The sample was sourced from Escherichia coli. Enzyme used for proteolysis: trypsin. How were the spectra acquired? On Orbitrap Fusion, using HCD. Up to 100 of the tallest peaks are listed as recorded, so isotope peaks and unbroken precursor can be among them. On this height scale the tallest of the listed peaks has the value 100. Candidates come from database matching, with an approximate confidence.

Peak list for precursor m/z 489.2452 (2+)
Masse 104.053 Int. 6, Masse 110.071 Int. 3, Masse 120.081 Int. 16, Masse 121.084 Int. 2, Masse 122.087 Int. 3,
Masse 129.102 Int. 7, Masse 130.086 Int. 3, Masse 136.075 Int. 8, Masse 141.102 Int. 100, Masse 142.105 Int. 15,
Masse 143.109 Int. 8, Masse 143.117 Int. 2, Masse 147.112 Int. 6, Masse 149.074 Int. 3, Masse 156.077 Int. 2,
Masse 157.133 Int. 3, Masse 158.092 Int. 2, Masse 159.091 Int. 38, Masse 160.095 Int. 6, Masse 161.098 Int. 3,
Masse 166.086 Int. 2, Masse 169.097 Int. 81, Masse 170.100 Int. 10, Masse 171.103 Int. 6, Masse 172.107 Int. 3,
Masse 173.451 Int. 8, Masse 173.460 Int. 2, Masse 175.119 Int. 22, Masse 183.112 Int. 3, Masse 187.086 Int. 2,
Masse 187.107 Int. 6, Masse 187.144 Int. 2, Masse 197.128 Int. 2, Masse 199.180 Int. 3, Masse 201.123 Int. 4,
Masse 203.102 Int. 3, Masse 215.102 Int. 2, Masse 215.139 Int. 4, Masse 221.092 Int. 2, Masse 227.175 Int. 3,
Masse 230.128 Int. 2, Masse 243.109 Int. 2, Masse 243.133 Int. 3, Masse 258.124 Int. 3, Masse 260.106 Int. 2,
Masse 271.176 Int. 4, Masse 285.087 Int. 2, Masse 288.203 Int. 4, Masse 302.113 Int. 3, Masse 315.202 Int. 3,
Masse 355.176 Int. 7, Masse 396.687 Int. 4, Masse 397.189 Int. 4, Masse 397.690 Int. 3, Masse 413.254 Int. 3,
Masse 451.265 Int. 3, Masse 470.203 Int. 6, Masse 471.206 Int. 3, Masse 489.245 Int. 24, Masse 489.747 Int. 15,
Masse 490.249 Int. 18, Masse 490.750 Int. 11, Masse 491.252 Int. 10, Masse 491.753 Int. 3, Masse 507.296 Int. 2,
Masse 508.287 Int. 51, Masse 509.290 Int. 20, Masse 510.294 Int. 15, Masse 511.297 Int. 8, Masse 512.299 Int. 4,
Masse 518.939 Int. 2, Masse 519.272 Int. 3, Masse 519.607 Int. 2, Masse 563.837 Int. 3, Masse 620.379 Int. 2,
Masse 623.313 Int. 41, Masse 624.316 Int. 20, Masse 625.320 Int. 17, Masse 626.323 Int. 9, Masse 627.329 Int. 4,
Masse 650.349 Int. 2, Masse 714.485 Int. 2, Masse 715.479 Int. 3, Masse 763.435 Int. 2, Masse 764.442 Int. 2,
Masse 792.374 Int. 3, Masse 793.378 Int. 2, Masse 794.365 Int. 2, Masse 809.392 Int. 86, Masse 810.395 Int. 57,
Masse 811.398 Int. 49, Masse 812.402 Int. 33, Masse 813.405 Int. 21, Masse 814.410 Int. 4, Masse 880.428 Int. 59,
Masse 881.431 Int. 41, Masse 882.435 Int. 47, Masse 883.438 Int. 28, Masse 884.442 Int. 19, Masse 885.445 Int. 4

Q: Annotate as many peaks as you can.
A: 136.08 is imm(Y), 141.10 is a(2), 142.11 is a(2) 13C, 158.09 is y(1)-NH3, 159.09 is imm(W), 160.10 is imm(W) 13C, 169.10 is b(2), 170.10 is b(2) 13C, 175.12 is y(1), 221.09 is int(GY), 230.13 is int(AW-CO), 258.12 is int(AW), 271.18 is y(2)-NH3, 288.20 is y(2), 302.11 is int(WD), 355.18 is b(3), 396.69 is y(6)-NH3^2, 451.27 is y(3), 470.20 is b(4), 471.21 is b(4) 13C, 489.25 is precursor^2, 489.75 is precursor^2 13C, 490.25 is precursor^2 13C2, 490.75 is precursor^2 13C3, 508.29 is y(4), 509.29 is y(4) 13C, 623.31 is y(5), 624.32 is y(5) 13C, 809.39 is y(6), 810.40 is y(6) 13C, 811.40 is y(6) 13C2, 812.40 is y(6) 13C3, 880.43 is y(7), 881.43 is y(7) 13C, 882.44 is y(7) 13C2, 883.44 is y(7) 13C3

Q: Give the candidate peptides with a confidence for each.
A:
#1 PAWDGYLR, 99%

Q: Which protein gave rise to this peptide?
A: Trehalose-6-phosphate synthase (otsA, Q8XCE7), residues 101 to 108.

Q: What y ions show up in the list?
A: y1, y2, y3, y4, y5, y6 and y7.

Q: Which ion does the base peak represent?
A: At m/z 141.102: a(2), corresponding to the first 2 residues (PA), charge 1+, minus CO.

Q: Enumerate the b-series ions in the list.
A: b2, b3 and b4.